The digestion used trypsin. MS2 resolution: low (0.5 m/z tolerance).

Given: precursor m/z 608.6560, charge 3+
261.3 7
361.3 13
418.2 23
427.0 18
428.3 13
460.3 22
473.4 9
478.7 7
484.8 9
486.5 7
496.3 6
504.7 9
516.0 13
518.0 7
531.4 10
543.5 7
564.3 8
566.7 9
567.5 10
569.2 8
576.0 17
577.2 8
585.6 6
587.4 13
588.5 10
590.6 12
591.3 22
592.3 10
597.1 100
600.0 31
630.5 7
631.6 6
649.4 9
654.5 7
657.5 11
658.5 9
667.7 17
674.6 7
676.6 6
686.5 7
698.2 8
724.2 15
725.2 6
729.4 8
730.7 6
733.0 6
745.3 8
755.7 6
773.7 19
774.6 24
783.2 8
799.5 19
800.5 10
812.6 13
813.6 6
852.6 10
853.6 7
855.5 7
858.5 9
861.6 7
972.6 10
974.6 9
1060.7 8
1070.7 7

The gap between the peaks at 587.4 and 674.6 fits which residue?
The two peaks differ by 87.2; this matches serine (S), residue mass 87.0.

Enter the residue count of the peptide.
Peptide length = 17 residues.

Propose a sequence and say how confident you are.
LFVINSPSNPTGTVYSK - 99%

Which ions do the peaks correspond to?
261.3: b2 | 427.0: y8++ | 473.4: b4 | 496.3: y4 | 576.0: y11++ | 587.4: b5 | 597.1: y5 | 654.5: y6 | 657.5: b6-NH3 | 674.6: b6 | 676.6: y13++ | 733.0: y14++ | 852.6: y8 | 853.6: y8 isotope | 858.5: b8 | 972.6: b9

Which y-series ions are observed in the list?
y4, y5, y6, y8, y11, y13 and y14.